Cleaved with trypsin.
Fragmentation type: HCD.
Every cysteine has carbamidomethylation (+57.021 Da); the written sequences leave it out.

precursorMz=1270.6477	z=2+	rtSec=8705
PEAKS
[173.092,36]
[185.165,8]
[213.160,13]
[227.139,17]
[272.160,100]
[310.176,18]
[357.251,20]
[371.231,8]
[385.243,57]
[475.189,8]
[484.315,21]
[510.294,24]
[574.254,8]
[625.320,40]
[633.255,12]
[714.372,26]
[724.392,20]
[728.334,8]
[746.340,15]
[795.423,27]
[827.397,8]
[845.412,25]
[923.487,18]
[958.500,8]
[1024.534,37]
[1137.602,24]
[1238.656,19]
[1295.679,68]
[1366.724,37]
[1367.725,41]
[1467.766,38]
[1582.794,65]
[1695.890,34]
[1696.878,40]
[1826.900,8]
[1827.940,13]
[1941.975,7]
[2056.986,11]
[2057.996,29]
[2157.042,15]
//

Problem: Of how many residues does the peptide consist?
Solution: The peptide is 24 residues long.

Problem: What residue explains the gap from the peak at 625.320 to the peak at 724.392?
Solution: The observed gap, 99.072, agrees with the residue mass of valine (V), 99.068.

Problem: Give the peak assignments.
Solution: y2 at 310.176 | y4 at 510.294 | y5 at 625.320 | y6 at 724.392 | y7 at 795.423 | y8 at 923.487 | y9 at 1024.534 | y10 at 1137.602 | y11 at 1238.656 | y12 at 1295.679 | y13 at 1366.724 | y14 at 1467.766 | y15 at 1582.794 | y16 at 1695.890 | y17 at 1826.900 | y18 at 1941.975 | y19 at 2056.986 | b2 at 173.092 | b3 at 272.160 | b4 at 385.243 | b5 at 484.315 | b7 at 714.372 | b8 at 845.412 | b9 at 958.500 | b8-H2O at 827.397 | a4 at 357.251 | internal VI-CO at 185.165 | internal VI at 213.160 | internal DDMI at 475.189 | y13 M+1 at 1367.725

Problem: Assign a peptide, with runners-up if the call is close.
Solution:
1) TAVIVDDMIDTAGTLTQAVDSLYK (confidence 99%)

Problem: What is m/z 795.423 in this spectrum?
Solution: Peak at m/z 795.423, assigned y7: the last 7 residues (AVDSLYK), charge 1+.

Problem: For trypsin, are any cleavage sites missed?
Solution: Zero.

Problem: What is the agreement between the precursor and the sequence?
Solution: We calculate m/z 1270.6436, so the error is +3.2 ppm.